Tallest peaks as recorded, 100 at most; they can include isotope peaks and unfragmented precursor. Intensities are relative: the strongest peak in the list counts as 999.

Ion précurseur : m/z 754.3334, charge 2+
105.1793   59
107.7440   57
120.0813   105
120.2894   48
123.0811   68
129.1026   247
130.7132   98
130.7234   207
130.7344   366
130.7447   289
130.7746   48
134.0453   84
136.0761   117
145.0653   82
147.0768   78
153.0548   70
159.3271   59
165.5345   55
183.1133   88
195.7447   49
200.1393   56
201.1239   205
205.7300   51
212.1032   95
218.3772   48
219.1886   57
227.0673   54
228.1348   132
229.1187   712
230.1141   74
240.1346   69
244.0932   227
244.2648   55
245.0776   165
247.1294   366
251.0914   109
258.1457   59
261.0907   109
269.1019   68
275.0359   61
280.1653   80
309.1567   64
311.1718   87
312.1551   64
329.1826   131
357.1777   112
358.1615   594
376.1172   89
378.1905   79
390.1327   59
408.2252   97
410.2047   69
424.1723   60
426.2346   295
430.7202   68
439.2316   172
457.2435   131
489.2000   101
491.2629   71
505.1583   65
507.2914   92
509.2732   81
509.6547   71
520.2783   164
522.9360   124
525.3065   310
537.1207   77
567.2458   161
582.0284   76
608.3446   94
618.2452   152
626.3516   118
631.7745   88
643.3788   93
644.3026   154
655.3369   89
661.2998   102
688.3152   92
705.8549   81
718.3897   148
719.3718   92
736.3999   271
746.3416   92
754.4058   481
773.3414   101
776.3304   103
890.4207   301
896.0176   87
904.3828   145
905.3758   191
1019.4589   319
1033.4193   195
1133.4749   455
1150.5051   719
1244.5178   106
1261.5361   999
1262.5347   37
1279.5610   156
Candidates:
* LDEMEKSGQDQLD, 0.99
Formula: C60H98N16O27S; Calculated monoisotopic mass: 1506.6508 Da; Precursor error: +1.0 ppm; Backbone bonds with an ion: 8 of 12; Measured neutral mass: 1506.652 Da; Stretches of unproven order: L1-D2, S7-D10
Ion assignments:
134.0453	y1
247.1294	y2
890.4207	y8
1019.4589	y9
1150.5051	y10
1279.5610	y11
229.1187	b2
358.1615	b3
489.2000	b4
618.2452	b5
746.3416	b6
1133.4749	b10
567.2458	b10^2+
1261.5361	b11
357.1777	y3-H2O
631.7745	y11-NH3^2+
1244.5178	b11-NH3
201.1239	a2
227.0673	int(DE-H2O)
240.1346	int(EK-H2O)
244.0932	int(QD)
245.0776	int(DE)
258.1457	int(EK)
261.0907	int(EM)
376.1172	int(DEM)
390.1327	int(EME)
505.1583	int(DEME)
1262.5347	b11 iso1

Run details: Source organism: Homo sapiens. Undigested sample; no protease applied. Spectra were acquired on Q Exactive HF.